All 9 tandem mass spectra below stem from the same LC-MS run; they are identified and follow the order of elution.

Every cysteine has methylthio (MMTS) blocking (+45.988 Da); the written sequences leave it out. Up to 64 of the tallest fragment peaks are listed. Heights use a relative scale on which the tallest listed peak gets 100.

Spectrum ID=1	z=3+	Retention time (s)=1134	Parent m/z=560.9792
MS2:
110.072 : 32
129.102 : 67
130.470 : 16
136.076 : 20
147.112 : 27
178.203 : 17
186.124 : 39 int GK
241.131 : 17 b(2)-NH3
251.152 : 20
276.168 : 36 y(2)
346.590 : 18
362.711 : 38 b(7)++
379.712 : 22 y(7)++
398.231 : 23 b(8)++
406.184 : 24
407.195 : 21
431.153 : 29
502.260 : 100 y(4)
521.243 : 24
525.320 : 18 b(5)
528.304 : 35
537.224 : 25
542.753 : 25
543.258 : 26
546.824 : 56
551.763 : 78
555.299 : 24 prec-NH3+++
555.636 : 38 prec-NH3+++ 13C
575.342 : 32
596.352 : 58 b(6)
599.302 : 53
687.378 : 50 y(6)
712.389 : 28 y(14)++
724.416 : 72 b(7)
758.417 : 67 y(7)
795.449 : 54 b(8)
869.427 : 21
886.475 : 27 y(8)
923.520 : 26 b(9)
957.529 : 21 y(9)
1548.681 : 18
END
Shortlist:
* TRPVAAQAQAGKPETR: 99%

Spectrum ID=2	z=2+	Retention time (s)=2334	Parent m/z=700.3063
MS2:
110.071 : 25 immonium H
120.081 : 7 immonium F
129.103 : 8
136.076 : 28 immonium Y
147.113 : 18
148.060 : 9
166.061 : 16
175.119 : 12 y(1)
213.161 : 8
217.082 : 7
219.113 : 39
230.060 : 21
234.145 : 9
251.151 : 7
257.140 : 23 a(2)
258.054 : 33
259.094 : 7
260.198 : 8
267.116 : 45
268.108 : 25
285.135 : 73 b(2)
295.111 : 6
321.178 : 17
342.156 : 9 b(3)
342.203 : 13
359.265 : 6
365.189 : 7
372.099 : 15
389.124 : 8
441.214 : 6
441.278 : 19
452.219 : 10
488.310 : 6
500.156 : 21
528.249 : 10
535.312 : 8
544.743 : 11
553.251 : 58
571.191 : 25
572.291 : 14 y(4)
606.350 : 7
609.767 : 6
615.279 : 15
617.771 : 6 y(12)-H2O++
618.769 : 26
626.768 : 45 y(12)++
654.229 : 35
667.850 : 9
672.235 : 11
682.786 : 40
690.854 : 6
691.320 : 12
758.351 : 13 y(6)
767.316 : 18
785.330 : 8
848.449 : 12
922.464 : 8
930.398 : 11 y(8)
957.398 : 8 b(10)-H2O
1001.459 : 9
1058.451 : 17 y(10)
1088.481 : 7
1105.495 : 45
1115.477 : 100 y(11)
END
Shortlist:
* FHGGAGDADFSYR: 99%

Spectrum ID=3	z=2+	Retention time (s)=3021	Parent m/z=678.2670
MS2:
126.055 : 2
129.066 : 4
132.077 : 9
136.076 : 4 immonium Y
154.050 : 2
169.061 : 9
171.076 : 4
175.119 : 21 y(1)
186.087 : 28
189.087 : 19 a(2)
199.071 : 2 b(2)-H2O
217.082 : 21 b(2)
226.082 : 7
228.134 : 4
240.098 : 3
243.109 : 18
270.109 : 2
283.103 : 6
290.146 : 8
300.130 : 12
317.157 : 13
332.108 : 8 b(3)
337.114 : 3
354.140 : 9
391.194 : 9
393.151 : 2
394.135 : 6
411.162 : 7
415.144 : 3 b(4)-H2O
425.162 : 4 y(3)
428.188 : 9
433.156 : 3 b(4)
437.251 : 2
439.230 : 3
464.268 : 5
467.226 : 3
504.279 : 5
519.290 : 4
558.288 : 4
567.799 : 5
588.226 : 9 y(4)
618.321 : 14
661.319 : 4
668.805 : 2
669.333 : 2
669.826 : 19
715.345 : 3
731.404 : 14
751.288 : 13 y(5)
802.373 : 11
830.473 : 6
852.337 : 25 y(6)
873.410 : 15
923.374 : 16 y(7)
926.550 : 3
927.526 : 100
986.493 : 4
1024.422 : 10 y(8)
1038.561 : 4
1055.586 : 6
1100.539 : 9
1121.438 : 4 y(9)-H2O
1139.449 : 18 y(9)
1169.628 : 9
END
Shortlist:
* SEDTATYYCTR: 99%

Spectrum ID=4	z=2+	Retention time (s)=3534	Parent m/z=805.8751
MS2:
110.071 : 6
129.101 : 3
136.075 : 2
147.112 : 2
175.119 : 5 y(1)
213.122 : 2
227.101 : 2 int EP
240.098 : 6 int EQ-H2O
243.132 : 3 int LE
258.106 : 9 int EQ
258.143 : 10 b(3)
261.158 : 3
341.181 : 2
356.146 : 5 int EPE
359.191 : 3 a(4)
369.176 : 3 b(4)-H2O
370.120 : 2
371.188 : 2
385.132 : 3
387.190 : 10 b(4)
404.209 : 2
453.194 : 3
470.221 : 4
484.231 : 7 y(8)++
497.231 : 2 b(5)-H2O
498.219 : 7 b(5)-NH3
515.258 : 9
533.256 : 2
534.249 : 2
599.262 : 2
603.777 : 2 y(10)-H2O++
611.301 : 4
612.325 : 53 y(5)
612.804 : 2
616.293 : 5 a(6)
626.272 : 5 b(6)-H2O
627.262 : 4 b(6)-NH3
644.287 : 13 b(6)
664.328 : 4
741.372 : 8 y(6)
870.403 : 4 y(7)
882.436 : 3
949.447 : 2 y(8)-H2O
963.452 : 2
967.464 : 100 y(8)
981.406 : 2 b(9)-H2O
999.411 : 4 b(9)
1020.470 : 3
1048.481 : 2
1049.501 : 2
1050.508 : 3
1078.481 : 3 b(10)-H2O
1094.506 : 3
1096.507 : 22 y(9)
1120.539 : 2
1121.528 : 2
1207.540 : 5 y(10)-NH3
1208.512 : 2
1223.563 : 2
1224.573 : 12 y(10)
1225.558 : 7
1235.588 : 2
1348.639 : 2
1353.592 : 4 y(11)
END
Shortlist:
* SGLEQEPEEPPGWR: 99%

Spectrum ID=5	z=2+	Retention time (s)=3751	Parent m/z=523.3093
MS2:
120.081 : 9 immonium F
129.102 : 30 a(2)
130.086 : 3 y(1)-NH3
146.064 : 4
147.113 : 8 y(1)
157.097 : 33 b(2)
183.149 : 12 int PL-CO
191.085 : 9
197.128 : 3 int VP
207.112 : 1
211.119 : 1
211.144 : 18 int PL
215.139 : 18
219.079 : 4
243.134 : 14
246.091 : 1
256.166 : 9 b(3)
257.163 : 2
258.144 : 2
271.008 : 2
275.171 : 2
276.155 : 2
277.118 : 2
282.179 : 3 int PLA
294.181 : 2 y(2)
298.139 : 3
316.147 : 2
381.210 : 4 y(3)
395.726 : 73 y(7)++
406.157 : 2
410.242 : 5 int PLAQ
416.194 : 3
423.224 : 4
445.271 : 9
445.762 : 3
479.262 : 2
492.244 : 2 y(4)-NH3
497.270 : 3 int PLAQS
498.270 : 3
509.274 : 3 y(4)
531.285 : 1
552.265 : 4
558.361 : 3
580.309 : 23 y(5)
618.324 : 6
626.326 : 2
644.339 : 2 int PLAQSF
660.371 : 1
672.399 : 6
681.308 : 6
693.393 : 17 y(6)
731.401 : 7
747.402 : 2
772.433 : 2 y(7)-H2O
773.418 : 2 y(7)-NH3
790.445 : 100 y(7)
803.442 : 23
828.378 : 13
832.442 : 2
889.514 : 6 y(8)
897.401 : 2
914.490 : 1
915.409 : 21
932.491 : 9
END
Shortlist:
* GVVPLAQSFK: 99%

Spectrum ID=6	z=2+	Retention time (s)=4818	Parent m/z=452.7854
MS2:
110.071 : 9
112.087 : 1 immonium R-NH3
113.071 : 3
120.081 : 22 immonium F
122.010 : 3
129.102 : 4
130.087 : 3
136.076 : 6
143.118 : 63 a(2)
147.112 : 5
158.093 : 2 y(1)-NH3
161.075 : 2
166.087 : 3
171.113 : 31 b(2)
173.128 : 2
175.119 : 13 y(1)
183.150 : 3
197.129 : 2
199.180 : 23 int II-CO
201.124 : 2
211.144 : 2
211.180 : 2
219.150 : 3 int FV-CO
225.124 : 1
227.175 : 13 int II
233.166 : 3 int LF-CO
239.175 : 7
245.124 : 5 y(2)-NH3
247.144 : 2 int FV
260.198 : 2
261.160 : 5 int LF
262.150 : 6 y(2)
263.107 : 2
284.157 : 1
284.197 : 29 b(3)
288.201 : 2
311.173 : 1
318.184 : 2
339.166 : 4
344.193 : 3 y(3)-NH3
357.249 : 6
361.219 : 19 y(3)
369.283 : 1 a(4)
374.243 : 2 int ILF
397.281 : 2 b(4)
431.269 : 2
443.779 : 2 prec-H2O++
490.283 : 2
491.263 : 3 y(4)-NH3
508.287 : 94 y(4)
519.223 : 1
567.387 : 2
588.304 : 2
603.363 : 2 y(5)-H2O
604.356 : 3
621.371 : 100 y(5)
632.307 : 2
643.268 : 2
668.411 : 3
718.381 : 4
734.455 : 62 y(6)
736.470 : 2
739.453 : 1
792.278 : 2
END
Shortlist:
* GIILFVSR: 95%

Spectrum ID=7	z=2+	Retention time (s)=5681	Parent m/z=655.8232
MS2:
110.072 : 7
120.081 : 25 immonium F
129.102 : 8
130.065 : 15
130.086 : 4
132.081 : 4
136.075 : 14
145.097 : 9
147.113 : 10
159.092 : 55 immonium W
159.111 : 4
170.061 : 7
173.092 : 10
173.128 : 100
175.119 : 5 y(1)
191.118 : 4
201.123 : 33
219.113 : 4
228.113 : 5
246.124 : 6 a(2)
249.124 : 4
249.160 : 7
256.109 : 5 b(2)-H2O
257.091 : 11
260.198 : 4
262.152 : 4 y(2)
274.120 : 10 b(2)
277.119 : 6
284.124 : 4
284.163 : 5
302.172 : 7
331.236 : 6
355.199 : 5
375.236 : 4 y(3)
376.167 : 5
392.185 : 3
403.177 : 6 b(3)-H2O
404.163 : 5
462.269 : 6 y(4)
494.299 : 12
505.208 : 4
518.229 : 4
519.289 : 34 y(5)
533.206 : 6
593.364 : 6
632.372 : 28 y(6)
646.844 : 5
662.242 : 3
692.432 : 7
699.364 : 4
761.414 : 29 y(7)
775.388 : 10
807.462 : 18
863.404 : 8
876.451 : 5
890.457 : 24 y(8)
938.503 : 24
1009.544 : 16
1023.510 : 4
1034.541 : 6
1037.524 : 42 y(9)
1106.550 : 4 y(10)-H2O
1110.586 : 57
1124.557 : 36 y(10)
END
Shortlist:
* WSFEELGSLSR: 99%
Likely co-fragmented peptide: TVTAMDVVYALK, 2+, precursor 655.86. Ions: 147.113 (y(1)), 201.123 (b(2)), 260.198 (y(2)), 302.172 (b(3)), 331.236 (y(3)), 494.299 (y(4)), 593.364 (y(5)), 692.432 (y(6)), 807.462 (y(7)), 938.503 (y(8)), 1009.544 (y(9)), 1110.586 (y(10))

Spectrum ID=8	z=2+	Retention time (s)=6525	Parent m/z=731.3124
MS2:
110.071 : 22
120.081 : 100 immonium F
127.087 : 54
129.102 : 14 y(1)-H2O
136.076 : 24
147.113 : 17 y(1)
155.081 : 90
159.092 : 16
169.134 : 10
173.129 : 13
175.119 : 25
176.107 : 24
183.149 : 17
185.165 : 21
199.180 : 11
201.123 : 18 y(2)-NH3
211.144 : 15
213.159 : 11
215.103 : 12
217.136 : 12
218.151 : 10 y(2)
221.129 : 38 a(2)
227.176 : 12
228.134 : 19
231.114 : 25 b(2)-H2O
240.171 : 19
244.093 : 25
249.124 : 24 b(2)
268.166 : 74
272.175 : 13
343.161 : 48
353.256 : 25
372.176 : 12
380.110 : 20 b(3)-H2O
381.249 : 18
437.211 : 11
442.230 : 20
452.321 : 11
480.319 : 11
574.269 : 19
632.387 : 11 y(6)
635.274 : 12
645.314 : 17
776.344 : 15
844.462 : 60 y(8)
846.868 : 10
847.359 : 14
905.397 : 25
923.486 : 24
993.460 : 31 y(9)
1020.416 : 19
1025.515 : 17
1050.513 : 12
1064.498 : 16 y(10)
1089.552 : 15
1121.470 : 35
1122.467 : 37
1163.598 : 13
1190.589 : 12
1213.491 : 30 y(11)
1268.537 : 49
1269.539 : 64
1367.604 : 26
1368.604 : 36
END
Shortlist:
* FTCACPDGMLLAK: 99%

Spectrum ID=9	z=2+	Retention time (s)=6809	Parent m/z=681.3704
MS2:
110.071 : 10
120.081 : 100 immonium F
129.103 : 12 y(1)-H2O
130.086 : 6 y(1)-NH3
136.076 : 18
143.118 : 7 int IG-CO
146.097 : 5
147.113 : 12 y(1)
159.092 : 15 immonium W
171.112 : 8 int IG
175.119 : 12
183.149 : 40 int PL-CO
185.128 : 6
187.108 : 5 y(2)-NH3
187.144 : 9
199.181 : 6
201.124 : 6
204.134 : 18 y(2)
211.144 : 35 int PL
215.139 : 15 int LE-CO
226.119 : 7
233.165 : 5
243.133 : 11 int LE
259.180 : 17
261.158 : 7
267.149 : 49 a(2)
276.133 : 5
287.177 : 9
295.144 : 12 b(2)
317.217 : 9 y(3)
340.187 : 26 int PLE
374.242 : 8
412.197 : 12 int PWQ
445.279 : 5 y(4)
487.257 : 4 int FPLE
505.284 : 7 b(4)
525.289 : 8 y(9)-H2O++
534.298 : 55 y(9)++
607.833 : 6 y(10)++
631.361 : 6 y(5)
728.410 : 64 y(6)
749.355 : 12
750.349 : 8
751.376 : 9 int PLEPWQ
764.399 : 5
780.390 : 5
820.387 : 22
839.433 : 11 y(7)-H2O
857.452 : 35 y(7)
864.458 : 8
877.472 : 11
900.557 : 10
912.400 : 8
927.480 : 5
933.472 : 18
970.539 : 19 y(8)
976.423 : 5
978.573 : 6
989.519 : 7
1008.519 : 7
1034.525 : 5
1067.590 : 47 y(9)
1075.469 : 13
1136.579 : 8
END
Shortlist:
* FFPLEPWQIGK: 99%

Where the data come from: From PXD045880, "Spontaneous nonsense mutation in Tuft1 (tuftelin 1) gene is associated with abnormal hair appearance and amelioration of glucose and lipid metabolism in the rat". Biological source: Rattus norvegicus. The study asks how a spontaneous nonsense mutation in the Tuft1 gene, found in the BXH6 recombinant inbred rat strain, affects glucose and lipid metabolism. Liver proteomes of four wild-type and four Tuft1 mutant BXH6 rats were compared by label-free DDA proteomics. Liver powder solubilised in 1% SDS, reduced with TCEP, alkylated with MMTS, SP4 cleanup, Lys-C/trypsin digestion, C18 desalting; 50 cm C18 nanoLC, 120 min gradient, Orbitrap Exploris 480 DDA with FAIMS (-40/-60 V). Experimental condition: strain: BXH6 recombinant inbred; material: liver; genotype: Tuft1 nonsense mutant. Peptides were produced with trypsin as the protease. Acquired on Orbitrap Exploris 480 with HCD.